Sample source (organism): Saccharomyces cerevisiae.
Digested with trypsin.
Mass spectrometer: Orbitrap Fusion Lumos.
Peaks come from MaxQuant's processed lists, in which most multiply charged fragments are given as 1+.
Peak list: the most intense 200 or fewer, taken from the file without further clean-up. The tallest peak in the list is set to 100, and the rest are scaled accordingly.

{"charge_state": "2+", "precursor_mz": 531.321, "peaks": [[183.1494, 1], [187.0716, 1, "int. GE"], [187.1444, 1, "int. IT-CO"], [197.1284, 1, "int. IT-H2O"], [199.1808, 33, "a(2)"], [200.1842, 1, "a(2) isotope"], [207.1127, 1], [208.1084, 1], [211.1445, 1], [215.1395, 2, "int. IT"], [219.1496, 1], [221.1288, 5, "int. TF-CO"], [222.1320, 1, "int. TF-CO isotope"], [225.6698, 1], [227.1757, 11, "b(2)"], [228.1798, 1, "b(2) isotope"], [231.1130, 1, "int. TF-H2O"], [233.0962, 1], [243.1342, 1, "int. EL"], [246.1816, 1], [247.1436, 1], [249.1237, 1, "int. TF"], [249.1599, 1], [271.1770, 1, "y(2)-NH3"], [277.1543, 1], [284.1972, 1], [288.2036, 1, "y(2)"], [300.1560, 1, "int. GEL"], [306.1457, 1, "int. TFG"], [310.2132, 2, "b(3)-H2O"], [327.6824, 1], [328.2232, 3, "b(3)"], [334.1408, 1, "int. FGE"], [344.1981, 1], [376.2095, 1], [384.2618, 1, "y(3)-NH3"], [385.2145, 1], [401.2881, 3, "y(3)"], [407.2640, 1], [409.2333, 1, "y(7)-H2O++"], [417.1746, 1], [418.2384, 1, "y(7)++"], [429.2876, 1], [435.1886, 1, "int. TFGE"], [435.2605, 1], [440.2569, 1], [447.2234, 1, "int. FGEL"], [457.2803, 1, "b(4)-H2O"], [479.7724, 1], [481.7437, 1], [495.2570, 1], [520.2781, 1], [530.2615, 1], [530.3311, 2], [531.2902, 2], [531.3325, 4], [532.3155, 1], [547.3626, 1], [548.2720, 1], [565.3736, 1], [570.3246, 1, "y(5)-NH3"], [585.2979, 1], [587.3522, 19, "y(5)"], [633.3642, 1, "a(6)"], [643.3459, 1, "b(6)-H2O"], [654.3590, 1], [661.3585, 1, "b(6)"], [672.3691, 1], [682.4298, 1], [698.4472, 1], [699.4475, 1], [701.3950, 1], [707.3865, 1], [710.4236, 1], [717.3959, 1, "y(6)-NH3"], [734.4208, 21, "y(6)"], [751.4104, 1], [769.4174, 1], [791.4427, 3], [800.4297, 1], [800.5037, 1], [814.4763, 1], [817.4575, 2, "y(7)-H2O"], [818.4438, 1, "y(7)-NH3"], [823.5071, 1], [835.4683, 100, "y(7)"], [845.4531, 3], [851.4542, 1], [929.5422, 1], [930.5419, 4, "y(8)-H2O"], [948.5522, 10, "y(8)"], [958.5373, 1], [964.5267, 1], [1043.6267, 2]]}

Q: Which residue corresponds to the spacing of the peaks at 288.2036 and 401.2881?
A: The gap comes to 113.0845. The residue that fits is leucine or isoleucine (L/I), residue mass 113.0841.

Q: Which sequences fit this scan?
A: IITFGELLR (confident)

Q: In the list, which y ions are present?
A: y2, y3, y5, y6, y7 and y8.

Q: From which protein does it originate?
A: Acetyl-coenzyme A synthetase 2 (ACS2, P52910), residues 122 to 130.